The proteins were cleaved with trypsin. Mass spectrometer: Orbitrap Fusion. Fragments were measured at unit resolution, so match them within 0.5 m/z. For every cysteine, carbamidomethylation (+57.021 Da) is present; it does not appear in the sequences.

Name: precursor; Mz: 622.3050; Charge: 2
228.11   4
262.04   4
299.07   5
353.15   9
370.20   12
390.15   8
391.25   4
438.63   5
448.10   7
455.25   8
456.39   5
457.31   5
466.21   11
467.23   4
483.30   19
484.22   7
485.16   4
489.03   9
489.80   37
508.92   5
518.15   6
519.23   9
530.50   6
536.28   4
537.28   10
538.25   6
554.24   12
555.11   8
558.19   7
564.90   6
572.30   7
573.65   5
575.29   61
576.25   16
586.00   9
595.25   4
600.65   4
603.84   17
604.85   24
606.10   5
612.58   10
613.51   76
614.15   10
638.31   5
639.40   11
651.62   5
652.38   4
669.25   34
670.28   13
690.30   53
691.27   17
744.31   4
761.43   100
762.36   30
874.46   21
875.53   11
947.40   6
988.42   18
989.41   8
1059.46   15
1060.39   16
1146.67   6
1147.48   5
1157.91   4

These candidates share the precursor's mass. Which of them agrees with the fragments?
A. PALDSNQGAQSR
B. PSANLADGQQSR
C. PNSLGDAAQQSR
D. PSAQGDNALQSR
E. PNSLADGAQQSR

Option B.

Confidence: secure
Marked peaks: 262.04: y2+; 390.15: y3+; 518.15: y4+; 575.29: y5+; 690.30: y6+; 761.43: y7+; 874.46: y8+; 988.42: y9+; 1059.46: y10+; 530.50: y10++; 1146.67: y11+; 370.20: b4+; 483.30: b5+; 554.24: b6+; 669.25: b7+; 558.19: y5-NH3+; 744.31: y7-NH3+; 353.15: b4-NH3+; 466.21: b5-NH3+; 536.28: b6-H2O+; 537.28: b6-NH3+; 228.11: a3+; 455.25: a5+; 613.51: p-H2O++; 467.23: b5-NH3+ isotope; 484.22: b5+ isotope; 576.25: y5+ isotope; 670.28: b7+ isotope; 691.27: y6+ isotope; 762.36: y7+ isotope; 875.53: y8+ isotope; 989.41: y9+ isotope; 1147.48: y11+ isotope